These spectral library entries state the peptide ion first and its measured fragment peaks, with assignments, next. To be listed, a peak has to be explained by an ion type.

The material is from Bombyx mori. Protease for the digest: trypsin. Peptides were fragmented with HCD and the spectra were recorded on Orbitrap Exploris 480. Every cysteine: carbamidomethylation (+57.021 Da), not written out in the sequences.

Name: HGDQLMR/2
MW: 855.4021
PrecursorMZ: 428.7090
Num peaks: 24
101.07 57 imm(Q)
104.05 42 imm(M)
110.07 999 imm(H)
112.09 25 imm(R-NH3)
158.09 34 y1-NH3+
167.09 43 a2+
175.12 160 y1+
195.09 108 b2+
244.09 14 DQ internal
289.13 29 y2-NH3+
292.10 22 b3-H2O+
301.11 43 GDQ internal
306.16 18 y2+
310.11 34 b3+
414.20 25 GDQL internal
419.24 22 y3+
419.70 23 precursor-H2O++
438.17 40 b4+
530.27 15 y4-NH3+
547.30 154 y4+
551.26 48 b5+
662.33 92 y5+
702.32 13 y6-NH3+
719.35 539 y6+
Match confidence: confident

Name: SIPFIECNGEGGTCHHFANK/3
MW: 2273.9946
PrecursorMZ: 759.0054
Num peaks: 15
173.13 999 a2+
201.12 183 b2+
261.16 319 y2+
332.19 133 y3+
479.26 150 y4+
616.33 224 y5+
692.30 192 y18+++
786.30 123 y14-NH3++
794.82 238 y14++
850.34 183 y15-H2O++
859.35 315 y15++
915.89 372 y16++
989.42 214 y17++
1037.95 176 y18++
1128.50 221 y10+
Match confidence: confident

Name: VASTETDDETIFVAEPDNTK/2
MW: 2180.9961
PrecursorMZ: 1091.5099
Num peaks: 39
171.11 120 b2+
213.09 36 PD internal
231.10 81 TE internal
240.14 41 b3-H2O+
258.15 39 b3+
300.12 59 STE-H2O internal
318.13 30 STE internal
327.13 51 PDN internal
341.18 80 b4-H2O+
362.20 114 y3+
389.17 46 ASTE internal
428.18 50 PDNT internal
461.15 31 ETDD internal
470.23 40 b5-H2O+
477.23 39 y4+
488.24 34 b5+
556.28 57 y5-H2O+
557.26 101 y5-NH3+
571.27 34 b6-H2O+
574.29 999 y5+
685.32 127 y6-H2O+
703.33 220 y6+
704.32 76 b7+
774.37 453 y7+
819.33 39 b8+
873.43 271 y8+
930.37 33 b9-H2O+
948.39 38 b9+
1020.50 499 y9+
1031.42 104 b10-H2O+
1049.44 30 b10+
1133.59 145 y10+
1144.50 42 b11-H2O+
1234.64 171 y11+
1363.67 76 y12+
1478.69 84 y13+
1593.73 126 y14+
1694.79 159 y15+
1823.83 54 y16+
Match confidence: confident